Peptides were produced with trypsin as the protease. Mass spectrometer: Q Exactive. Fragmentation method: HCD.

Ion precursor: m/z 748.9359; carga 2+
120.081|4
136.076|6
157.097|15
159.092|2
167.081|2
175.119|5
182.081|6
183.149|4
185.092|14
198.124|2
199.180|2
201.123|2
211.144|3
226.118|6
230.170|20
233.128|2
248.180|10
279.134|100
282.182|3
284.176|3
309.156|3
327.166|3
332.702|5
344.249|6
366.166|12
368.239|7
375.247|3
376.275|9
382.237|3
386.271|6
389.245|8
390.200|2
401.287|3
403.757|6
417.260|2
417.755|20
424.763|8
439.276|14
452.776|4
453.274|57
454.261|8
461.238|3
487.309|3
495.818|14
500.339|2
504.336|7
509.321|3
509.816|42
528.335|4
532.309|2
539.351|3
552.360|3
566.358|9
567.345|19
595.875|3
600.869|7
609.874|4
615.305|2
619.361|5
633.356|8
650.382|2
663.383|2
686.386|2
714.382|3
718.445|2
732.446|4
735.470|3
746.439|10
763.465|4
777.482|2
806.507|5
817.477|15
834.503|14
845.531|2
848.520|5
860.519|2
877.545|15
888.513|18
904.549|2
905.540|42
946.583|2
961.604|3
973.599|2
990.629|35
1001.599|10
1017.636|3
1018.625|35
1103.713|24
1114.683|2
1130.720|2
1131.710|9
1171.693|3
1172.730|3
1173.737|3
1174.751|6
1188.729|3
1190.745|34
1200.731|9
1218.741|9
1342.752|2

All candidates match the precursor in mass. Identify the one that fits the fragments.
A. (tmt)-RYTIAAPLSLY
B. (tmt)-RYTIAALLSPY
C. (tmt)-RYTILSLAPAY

(tmt)-RYTIAALLSPY, candidate B.

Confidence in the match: 0.99
Interpreted peaks: 182.08 (y1), 279.13 (y2), 366.17 (y3), 386.27 (b1), 650.38 (b3), 763.47 (b4), 834.50 (b5), 417.76 (b5++), 905.54 (b6), 453.27 (b6++), 1018.63 (b7), 509.82 (b7++), 1131.71 (b8), 566.36 (b8++), 1218.74 (b9), 609.87 (b9++), 461.24 (y4-H2O), 532.31 (b2-NH3), 633.36 (b3-NH3), 746.44 (b4-NH3), 817.48 (b5-NH3), 888.51 (b6-NH3), 1001.60 (b7-NH3), 1114.68 (b8-NH3), 1200.73 (b9-H2O), 600.87 (b9-H2O++), 735.47 (a4), 806.51 (a5), 877.55 (a6), 990.63 (a7), 1103.71 (a8), 1190.75 (a9), 157.10 (SP-CO internal), 167.08 (SP-H2O internal), 185.09 (SP internal), 201.12 (LS internal), 136.08 (imm. Y), 230.17 (whole tag)